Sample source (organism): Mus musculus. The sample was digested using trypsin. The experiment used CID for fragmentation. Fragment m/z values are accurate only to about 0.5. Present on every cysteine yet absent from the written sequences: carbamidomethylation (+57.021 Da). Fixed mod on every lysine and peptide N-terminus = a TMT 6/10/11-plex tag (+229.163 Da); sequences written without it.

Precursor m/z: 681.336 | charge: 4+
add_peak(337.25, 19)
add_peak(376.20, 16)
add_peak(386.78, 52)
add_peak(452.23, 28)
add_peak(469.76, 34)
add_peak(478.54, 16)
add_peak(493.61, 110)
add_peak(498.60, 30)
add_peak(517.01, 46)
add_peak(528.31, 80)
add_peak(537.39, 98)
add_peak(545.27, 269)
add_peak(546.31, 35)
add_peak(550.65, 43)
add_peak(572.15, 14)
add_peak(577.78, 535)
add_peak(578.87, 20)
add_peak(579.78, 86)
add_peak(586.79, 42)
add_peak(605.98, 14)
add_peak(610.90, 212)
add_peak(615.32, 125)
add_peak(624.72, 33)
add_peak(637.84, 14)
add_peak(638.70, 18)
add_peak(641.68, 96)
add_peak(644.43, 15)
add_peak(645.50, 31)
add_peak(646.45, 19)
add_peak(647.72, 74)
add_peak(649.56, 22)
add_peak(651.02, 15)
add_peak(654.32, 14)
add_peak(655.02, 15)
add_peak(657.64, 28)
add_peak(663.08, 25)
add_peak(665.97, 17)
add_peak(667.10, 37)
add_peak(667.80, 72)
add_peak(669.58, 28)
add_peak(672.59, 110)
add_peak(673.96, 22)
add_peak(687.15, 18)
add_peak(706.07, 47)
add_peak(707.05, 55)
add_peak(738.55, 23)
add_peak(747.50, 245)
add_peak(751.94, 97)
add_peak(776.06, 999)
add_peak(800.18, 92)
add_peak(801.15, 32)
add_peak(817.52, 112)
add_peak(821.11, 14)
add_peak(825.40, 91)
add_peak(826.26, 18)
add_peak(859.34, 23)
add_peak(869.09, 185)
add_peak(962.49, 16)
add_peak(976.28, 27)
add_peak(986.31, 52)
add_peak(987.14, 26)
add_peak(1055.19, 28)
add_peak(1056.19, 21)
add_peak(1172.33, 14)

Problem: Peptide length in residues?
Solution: The peptide has 19 residues.

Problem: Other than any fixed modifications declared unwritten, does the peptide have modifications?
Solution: Negative.

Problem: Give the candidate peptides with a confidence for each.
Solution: ENVDLWSVGCIMGEMVCHK
Reliability: 0.99

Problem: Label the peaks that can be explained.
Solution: y4^2 386.78, y5^2 452.23, y6^2 517.01, b7^2 537.39, y13^3 579.78, y8^2 610.90, b9^2 615.32, y14^3 641.68, y10^2 747.50, b11^2 751.94, y11^2 776.06, b12^2 817.52, y12^2 825.40, y13^2 869.09